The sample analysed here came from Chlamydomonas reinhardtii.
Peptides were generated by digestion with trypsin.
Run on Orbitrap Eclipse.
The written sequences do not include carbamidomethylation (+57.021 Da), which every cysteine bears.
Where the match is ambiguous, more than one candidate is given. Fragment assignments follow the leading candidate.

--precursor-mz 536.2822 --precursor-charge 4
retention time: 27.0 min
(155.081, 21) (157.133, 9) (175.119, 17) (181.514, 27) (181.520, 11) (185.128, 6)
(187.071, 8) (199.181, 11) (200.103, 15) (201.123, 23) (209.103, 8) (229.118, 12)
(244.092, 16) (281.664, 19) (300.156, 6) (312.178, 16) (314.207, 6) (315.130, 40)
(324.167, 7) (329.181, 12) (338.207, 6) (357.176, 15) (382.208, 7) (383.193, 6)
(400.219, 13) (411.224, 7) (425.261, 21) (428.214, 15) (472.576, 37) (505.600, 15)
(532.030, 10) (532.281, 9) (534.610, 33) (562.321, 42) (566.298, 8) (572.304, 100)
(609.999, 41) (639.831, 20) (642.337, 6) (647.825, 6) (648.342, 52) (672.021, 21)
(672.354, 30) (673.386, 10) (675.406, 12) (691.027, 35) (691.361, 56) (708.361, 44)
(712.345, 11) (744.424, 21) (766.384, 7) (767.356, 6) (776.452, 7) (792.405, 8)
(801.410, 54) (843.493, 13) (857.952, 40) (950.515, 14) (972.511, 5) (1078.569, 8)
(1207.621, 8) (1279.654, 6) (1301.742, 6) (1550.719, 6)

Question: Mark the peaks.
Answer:
175.12: y1+ +R
312.18: y2+ +H
425.26: y3+ +L
562.32: y4+ +H
281.66: y4++
675.41: y5+ +I
338.21: y5++
776.45: y6+ +T
950.52: y8+ +SS
1078.57: y9+ +Q
1207.62: y10+ +E
639.83: y11++ +A
708.36: y12++ +H
472.58: y12+++
505.60: y13+++ +V
801.41: y14++ +S
534.61: y14+++
857.95: y15++ +I
572.30: y15+++
610.00: y16+++ +I
648.34: y17+++ +D
672.02: y18+++ +A
691.03: y19+++ +G
200.10: b3+ +AGA
315.13: b4+ +D
428.21: b5+ +I
792.41: y14-H2O++
400.22: a5+
532.03: p-NH3++++
187.07: int(AD)
201.12: int(IS)
209.10: int(HA)
229.12: int(DI)
244.09: int(GAD)
300.16: int(ADI)
314.21: int(IIS)
324.17: int(SVH)
357.18: int(GADI)
532.28: p-NH3++++ 13C
672.35: y18+++ 13C
691.36: y19+++ 13C

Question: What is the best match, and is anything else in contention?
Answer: AGADIISVHAEQSSTIHLHR
Probability correct: 99%

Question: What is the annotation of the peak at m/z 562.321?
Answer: m/z 562.321 corresponds to y4+, i.e. the last 4 residues (HLHR), charge 1+.

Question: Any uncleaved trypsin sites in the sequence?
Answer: None present.

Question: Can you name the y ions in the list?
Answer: y1, y2, y3, y4, y5, y6, y8, y9, y10, y11, y12, y13, y14, y15, y16, y17, y18 and y19.